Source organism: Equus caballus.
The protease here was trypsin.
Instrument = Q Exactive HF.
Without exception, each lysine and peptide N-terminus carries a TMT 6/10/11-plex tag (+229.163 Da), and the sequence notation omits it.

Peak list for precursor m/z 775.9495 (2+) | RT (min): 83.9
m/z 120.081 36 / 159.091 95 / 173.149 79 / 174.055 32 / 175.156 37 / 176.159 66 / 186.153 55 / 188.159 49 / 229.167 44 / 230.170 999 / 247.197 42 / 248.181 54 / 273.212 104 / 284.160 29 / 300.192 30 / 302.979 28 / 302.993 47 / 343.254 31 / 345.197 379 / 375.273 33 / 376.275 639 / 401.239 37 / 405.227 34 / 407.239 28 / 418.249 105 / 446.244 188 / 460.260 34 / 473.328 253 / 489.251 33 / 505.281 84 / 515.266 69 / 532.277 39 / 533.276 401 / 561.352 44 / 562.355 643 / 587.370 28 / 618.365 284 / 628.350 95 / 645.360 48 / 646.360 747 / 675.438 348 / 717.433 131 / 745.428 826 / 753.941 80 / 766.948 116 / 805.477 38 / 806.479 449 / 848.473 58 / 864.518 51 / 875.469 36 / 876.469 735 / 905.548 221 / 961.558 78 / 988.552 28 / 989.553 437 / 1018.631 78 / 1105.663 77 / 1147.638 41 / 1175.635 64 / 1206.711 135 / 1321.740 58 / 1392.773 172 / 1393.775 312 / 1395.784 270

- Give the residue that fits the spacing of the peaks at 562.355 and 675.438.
  Delta = 113.083; match: leucine or isoleucine (L/I) (residue mass 113.084).

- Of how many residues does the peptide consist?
  Peptide length = 9 residues.

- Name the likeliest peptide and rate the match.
  DTSLVMLWK
Match confidence: secure, 99%

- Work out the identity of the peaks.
  intact tag (230.170), b5+ (745.428), b4+ (646.360), b6+ (876.469), y2+ (562.355), y1+ (376.275), y4+ (806.479), b7+ (989.553), b3+ (533.276), b1+ (345.197), y3+ (675.438), a4+ (618.365), y5+ (905.548), b2+ (446.244), y8+ (1206.711), a5+ (717.433), precursor-H2O++ (766.948), a2+ (418.249), b4-H2O+ (628.350), imm. W (159.091), a3+ (505.281), a7+ (961.558), y6+ (1018.631), y7+ (1105.663), b3-H2O+ (515.266), b8+ (1175.635), a6+ (848.473), a8+ (1147.638), internal-TSLV (401.239), internal-SLV (300.192)

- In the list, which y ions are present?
  y1, y2, y3, y4, y5, y6, y7 and y8.